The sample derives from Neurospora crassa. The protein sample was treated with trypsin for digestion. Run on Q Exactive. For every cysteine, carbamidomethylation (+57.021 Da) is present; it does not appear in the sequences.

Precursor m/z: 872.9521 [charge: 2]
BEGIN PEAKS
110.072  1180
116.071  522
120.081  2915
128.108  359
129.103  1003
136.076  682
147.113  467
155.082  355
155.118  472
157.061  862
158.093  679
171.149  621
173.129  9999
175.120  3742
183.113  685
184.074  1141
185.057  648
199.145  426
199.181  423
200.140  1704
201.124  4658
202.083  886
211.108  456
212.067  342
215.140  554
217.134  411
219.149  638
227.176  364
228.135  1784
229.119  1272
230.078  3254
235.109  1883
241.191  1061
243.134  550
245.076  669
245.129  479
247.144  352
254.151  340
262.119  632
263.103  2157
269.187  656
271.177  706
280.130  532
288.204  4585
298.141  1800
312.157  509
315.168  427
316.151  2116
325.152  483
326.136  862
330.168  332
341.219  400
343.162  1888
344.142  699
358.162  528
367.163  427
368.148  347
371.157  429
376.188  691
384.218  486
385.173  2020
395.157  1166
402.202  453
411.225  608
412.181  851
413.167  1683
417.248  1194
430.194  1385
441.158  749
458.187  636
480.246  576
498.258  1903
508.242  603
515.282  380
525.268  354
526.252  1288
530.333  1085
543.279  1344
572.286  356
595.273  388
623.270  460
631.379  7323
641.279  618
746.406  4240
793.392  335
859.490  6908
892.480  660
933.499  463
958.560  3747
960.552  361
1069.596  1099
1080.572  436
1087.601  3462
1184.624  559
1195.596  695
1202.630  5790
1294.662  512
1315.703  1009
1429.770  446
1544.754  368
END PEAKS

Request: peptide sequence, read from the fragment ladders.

In neutral form, the 2+ precursor at m/z 872.9521 has a mass of 1743.890 Da.

For the y series, read from the C-terminus and start from water plus a proton (19.018):
y1 175.120: +156.102 = R
y2 288.204: +113.084 = L/I
y3 417.248: +129.044 = E
y4 530.333: +113.085 = L/I
y5 631.379: +101.046 = T
y6 746.406: +115.027 = D
y7 859.490: +113.084 = L/I
y8 958.560: +99.070 = V
y9 1087.601: +129.041 = E
y10 1202.630: +115.029 = D
y11 1315.703: +113.073 = L/I
From the last y ion up to MH+: 429.19 = unidentified residues

The b ions, taken from the N-terminus, build up from a proton (1.007):
b2 201.124: +200.117 = perhaps L/I + S, or T + V (order unknown)
b3 316.151: +115.027 = D
b4 430.194: +114.043 = N
b5 543.279: +113.085 = L/I

Together the steps give [gap 200.117]DNLDEVLDTLELR, with each open stretch written as its mass. Each L may be isoleucine.

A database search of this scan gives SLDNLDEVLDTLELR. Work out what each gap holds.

Gap 200.117 -> SL (200.116)
Peptide mass: 1743.889 Da (calculated).

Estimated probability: 0.99
Interpreted peaks: y1-NH3 158.093 | a2 173.129 | y1 175.120 | b2-H2O 183.113 | int(NL-CO) 200.140 | b2 201.124 | int(DN-CO) 202.083 | int(TL) 215.140 | int(NL) 228.135 | int(LD) 229.119 | int(DN) 230.078 | int(LE) 243.134 | int(DE) 245.076 | y2-NH3 271.177 | y2 288.204 | b3-H2O 298.141 | int(LDT-H2O) 312.157 | b3 316.151 | int(LDT) 330.168 | int(LDN) 343.162 | int(LDE) 358.162 | a4 402.202 | b4-H2O 412.181 | b4-NH3 413.167 | y3 417.248 | b4 430.194 | int(DNLD) 458.187 | a5 515.282 | b5-H2O 525.268 | b5-NH3 526.252 | y4 530.333 | b5 543.279 | y5 631.379 | b6-NH3 641.279 | y6 746.406 | y7 859.490 | y8 958.560 | y9-H2O 1069.596 | y9 1087.601 | y10-H2O 1184.624 | y10 1202.630 | y11 1315.703 | y12 1429.770